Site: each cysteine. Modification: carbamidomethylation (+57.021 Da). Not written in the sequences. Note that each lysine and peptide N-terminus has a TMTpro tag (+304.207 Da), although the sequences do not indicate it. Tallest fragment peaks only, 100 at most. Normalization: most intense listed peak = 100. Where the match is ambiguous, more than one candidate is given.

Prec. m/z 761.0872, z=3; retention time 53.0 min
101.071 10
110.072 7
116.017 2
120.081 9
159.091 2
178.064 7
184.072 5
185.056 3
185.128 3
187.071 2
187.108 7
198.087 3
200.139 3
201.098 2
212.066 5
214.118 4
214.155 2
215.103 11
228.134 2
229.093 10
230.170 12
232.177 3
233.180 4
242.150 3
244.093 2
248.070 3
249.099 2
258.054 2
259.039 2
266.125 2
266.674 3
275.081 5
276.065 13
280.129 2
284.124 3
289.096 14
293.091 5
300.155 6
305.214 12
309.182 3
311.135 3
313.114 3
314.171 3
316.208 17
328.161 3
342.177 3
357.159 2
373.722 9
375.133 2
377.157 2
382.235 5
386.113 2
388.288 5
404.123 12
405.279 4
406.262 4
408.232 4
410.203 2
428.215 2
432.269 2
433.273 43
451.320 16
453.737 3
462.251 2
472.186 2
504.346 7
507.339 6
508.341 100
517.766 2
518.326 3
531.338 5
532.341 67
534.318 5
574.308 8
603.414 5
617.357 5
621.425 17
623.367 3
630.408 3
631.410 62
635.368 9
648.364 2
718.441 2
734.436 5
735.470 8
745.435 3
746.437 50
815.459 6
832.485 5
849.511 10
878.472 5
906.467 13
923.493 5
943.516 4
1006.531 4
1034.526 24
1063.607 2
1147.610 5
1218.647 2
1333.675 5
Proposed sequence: QVVDCQLADVNNIGK (confident, 99%)
Mass error: +0.2 ppm | Share of listed intensity explained: 72% | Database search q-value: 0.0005 | Species: Homo sapiens
Explained peaks: 451.320 = y1, 508.341 = y2, 621.425 = y3, 735.470 = y4, 849.511 = y5, 1063.607 = y7, 433.273 = b1, 532.341 = b2, 631.410 = b3, 746.437 = b4, 906.467 = b5, 1034.526 = b6, 1147.610 = b7, 1218.647 = b8, 1333.675 = b9, 718.441 = y4-NH3, 832.485 = y5-NH3, 405.279 = a1, 504.346 = a2, 603.414 = a3, 878.472 = a5, 1006.531 = a6, 185.128 = int. LA, 187.071 = int. AD, 187.108 = int. VD-CO, 200.139 = int. NI-CO, 201.098 = int. NN-CO, 214.118 = int. VN, 214.155 = int. QL-CO, 215.103 = int. VD, 228.134 = int. NI, 229.093 = int. NN, 242.150 = int. QL, 248.070 = int. DC-CO, 276.065 = int. DC, 289.096 = int. CQ, 300.155 = int. LAD, 314.171 = int. VVD, 328.161 = int. VNN, 342.177 = int. NNI, 375.133 = int. VDC, 404.123 = int. DCQ, 428.215 = int. QLAD, 101.071 = imm(Q), 305.214 = cleaved tag

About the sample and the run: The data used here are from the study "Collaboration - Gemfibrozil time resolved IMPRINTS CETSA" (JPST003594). Sample origin: Homo sapiens. The sample: strain: PC3; fraction: 8. Protein cleavage by trypsin. Acquired on Q Exactive with HCD.